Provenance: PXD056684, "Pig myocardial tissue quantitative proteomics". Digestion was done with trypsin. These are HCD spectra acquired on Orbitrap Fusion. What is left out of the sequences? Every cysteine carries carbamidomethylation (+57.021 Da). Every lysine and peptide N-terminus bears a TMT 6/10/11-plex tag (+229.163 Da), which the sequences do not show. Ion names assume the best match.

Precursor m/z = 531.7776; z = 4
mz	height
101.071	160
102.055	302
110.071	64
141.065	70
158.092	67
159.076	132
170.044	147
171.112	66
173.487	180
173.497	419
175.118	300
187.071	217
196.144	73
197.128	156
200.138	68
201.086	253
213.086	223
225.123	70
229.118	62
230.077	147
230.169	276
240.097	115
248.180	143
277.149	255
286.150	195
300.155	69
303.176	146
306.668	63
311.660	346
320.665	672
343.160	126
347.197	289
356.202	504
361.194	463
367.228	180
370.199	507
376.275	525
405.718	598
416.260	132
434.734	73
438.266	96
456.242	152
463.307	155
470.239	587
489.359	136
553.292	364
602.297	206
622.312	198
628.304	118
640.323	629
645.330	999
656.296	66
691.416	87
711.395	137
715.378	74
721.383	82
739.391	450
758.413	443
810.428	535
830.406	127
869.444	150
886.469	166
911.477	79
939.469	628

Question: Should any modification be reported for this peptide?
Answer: Modifications to report: none.

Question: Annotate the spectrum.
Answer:
- imm(Q), 101.071
- imm(E), 102.055
- imm(H), 110.071
- y1-NH3, 158.092
- int(AD-CO), 159.076
- int(VA), 171.112
- y1, 175.118
- int(AD), 187.071
- int(AE), 201.086
- int(ID), 229.118
- int(DN), 230.077
- tag ion, 230.169
- b3++, 277.149
- y2-NH3, 286.150
- int(VAE), 300.155
- y2, 303.176
- b4-H2O++, 311.660
- b4++, 320.665
- int(IDN), 343.160
- b5-H2O++, 361.194
- b1, 367.228
- b5++, 370.199
- b6++, 405.718
- y3, 416.260
- y7-H2O++, 434.734
- b2, 438.266
- int(IDNL), 456.242
- b7++, 470.239
- b3, 553.292
- b4-H2O, 622.312
- y5-NH3, 628.304
- b4, 640.323
- y5, 645.330
- a5, 711.395
- b5-H2O, 721.383
- b5, 739.391
- y6, 758.413
- b6, 810.428
- y7-NH3, 869.444
- y7, 886.469
- a7, 911.477
- b7, 939.469

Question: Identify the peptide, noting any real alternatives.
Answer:
- HADSVAELGEQIDNLQR (confidence 99%)

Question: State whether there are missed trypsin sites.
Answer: No missed sites.

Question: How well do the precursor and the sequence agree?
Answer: Error in ppm: +0.1 (calculated m/z 531.7775).

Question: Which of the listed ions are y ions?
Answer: y1, y2, y3, y5, y6 and y7.